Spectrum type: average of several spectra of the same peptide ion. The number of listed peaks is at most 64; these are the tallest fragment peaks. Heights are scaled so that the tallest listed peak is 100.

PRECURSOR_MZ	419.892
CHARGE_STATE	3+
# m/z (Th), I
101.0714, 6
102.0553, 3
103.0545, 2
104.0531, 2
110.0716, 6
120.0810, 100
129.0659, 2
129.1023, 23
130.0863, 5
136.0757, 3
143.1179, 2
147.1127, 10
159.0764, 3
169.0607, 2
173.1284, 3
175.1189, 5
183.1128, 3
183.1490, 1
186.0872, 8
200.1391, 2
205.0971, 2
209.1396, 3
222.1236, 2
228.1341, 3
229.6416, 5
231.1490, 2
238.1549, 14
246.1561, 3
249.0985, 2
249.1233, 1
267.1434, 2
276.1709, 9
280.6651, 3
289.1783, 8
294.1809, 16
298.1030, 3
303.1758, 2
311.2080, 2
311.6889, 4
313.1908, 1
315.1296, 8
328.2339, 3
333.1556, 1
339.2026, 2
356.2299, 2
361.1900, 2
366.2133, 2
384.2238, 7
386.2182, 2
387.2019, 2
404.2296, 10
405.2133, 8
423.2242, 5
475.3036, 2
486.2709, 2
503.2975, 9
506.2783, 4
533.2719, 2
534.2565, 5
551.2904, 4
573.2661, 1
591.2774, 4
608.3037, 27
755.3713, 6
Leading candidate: FKQVFGQEFK, 99%
Modifications: none | Formula: C61H88N14O15 | Share of listed intensity explained: 71% | Residues the ladder does not order: F1-K2, G6-Q7
Peak assignments: immonium Q 101.0714, immonium E 102.0553, immonium F 120.0810, y1-H2O 129.1023, y1-NH3 130.0863, y1 147.1127, GQ internal 186.0872, QV-CO internal 200.1391, FG internal 205.0971, QV internal 228.1341, b2 276.1709, y2 294.1809, GQE internal 315.1296, FGQ internal 333.1556, KQV internal 356.2299, b3-H2O 386.2182, b3-NH3 387.2019, b3 404.2296, y3-H2O 405.2133, y3 423.2242, a4 475.3036, b4-NH3 486.2709, b4 503.2975, y4-H2O 533.2719, y4-NH3 534.2565, y5-NH3 591.2774, y5 608.3037, y6 755.3713

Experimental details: Sample from Escherichia coli. Fragmentation was carried out by HCD.